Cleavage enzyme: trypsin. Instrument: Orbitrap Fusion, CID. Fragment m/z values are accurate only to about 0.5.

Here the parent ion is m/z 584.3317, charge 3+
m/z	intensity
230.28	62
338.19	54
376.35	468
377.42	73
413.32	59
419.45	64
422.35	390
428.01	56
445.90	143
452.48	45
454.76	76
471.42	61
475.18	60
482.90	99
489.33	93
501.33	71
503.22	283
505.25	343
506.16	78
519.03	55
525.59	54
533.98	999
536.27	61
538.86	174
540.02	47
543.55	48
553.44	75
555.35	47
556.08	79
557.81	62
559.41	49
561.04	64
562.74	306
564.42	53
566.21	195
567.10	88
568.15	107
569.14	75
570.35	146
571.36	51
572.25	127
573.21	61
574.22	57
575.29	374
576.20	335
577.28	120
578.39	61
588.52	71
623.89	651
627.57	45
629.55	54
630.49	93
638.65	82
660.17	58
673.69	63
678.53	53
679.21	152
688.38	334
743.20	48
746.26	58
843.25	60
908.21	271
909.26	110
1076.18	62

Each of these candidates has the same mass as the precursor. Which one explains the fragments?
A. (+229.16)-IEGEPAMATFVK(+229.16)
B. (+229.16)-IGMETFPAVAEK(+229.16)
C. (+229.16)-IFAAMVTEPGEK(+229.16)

Choice B ((+229.16)-IGMETFPAVAEK(+229.16)).

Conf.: 99%
Ions assigned: 376.35 y1, 377.42 y1+i, 422.35 y6^2, 445.90 b6-H2O^2, 454.76 b6^2, 503.22 b7^2 or a3, 505.25 y2, 506.16 y2+i, 538.86 b8^2, 623.89 b10^2, 660.17 b4, 679.21 b11-H2O^2, 688.38 b11^2, 746.26 y5, 908.21 b6, 909.26 b6+i